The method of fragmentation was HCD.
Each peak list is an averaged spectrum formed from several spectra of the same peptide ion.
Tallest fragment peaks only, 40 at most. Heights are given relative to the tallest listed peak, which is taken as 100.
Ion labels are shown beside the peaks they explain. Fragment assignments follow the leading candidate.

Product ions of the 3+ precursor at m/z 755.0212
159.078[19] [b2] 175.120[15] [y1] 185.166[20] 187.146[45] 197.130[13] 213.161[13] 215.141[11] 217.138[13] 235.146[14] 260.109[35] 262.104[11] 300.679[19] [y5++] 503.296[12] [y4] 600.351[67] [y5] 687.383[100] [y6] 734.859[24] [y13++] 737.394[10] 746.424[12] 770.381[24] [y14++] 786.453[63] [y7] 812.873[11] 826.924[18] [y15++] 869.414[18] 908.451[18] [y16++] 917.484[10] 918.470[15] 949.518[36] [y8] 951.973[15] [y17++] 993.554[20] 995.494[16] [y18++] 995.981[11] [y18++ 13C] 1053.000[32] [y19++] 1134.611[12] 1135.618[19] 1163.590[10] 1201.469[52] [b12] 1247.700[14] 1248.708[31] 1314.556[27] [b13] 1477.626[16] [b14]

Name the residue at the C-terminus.
The residue is arginine (R).

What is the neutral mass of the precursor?
2262.042 Da = 3 × (m/z − 1.00728).

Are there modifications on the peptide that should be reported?
Yes. On the peptide: a sodium ion in place of a proton on D12.

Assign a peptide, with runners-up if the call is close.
{"SADSSYLAGPDDIYVSPSQIR plus a sodium ion in place of a proton (+21.982 Da), site not determined": "near certain"}

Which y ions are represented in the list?
y1, y4, y5, y6, y7, y8, y13, y14, y15, y16, y17, y18 and y19.

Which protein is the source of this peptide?
Transcription termination factor Rho (rho, P0AG30), residues 67 to 87.

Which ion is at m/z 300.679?
At m/z 300.679: y5++, corresponding to the last 5 residues (PSQIR), charge 2+.

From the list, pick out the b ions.
b2, b12, b13 and b14.